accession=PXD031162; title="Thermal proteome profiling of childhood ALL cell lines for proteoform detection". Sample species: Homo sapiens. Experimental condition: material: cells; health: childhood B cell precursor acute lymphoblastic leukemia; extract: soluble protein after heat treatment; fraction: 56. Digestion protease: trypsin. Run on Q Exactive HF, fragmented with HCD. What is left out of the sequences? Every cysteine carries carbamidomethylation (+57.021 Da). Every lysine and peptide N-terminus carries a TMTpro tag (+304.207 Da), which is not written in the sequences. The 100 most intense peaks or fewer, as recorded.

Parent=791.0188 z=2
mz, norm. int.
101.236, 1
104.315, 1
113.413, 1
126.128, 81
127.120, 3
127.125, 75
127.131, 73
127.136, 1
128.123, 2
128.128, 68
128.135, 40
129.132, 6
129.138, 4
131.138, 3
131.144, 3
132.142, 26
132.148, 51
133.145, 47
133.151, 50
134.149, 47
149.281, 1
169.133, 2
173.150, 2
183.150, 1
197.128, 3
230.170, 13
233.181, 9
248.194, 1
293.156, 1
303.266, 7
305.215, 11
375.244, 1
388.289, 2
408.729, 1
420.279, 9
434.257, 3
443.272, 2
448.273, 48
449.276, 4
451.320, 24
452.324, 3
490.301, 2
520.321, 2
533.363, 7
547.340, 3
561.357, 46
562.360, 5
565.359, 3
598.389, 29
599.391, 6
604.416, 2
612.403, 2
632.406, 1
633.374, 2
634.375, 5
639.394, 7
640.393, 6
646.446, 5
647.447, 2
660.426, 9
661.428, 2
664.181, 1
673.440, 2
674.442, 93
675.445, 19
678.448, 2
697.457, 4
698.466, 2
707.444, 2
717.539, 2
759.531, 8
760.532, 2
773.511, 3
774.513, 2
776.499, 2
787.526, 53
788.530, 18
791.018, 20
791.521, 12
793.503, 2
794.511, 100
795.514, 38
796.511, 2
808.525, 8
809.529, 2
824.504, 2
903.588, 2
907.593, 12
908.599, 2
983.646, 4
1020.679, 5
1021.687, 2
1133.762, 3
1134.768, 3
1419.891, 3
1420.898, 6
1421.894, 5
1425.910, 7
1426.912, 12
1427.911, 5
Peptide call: E[Methyl]ILIPVFK
Estimated probability: 0.90
Mods: methylation on E1
Monoisotopic mass: 1580.0198 Da
Matched intensity: 88%
Bonds covered: 7 of 7
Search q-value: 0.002
Protein's organism: Homo sapiens
Order not fixed by the main ion series: none
Ion assignments: reporter (126.128), reporter (127.120), reporter (127.125), reporter (127.131), reporter (127.136), reporter (128.123), reporter (128.128), reporter (128.135), reporter (129.132), reporter (129.138), reporter (131.138), reporter (131.144), reporter (132.142), reporter (132.148), reporter (133.145), reporter (133.151), reporter (134.149), internal-PV-CO (169.133), internal-PV (197.128), tag ion (305.215), a1 (420.279), b1 (448.273), b1 isotope (449.276), y1 (451.320), y1 isotope (452.324), a2 (533.363), b2 (561.357), b2 isotope (562.360), y2 (598.389), y2 isotope (599.391), a3 (646.446), a3 isotope (647.447), b3 (674.442), b3 isotope (675.445), y3 (697.457), y3 isotope (698.466), a4 (759.531), a4 isotope (760.532), y4-H2O (776.499), b4 (787.526), b4 isotope (788.530), precursor^2+ (791.018), precursor^2+ isotope (791.521), y4 (794.511), y4 isotope (795.514), y4 2nd isotope (796.511), y5 (907.593), y5 isotope (908.599), b6 (983.646), y6 (1020.679), y6 isotope (1021.687), y7 (1133.762), y7 isotope (1134.768)